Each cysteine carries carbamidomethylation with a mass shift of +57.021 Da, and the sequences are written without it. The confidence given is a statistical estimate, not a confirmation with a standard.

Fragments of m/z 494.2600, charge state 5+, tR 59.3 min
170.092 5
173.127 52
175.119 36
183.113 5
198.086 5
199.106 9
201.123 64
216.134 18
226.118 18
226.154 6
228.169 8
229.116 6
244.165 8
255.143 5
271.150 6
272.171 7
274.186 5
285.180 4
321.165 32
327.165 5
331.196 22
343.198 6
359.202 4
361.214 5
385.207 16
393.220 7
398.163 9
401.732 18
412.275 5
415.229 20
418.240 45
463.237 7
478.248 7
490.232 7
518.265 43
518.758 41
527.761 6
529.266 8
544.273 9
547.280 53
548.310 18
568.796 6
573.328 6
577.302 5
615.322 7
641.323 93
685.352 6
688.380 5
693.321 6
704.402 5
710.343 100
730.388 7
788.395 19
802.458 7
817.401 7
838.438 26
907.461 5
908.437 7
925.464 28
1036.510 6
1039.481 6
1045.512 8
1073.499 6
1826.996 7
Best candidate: VKDINDNRPTFLQSKYEGSVR isolated at M+1
Conf.: 0.85
Close rivals: other (0.15)
Mods: none; Calculated monoisotopic mass: 2465.2663 Da
Interpreted peaks:
| m/z | ion |
|---|---|
| 710.343 | y6 |
| 201.123 | int. DI-CO |
| 547.280 | y5 |
| 418.240 | y4 |
| 518.265 | b9-NH3(2+) |
| 518.758 | y9-NH3(2+) |
| 175.119 | y1 |
| 925.464 | y8 |
| 838.438 | y7 |
| 216.134 | int. SK |
| 385.207 | b10(3+) |
| 199.106 | int. PT |
| 529.266 | y5-H2O |
| 228.169 | b2 |
| 463.237 | y8(2+) |
| 908.437 | y8-NH3 |
| 478.248 | b8(2+) |
| 229.116 | int. DI |
| 693.321 | y6-NH3 |
| 1036.510 | y9-NH3 |
| 685.352 | b6 |
| 343.198 | b3 |
| 568.796 | b10-NH3(2+) |
| 271.150 | int. NR |
| 907.461 | y8-H2O |
| 274.186 | y2 |
| 577.302 | b10(2+) |
| 361.214 | y3 |

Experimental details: The analysed material came from Homo sapiens. Recorded for this sample: material: colon mucosa biopsy (sigmoid); clinical group: ulcerative colitis (non-inflamed tissue); method: nanoLC C18, Q Exactive Plus, positive DDA, label-free. Enzymatic digestion was performed using trypsin. Fragmentation: HCD.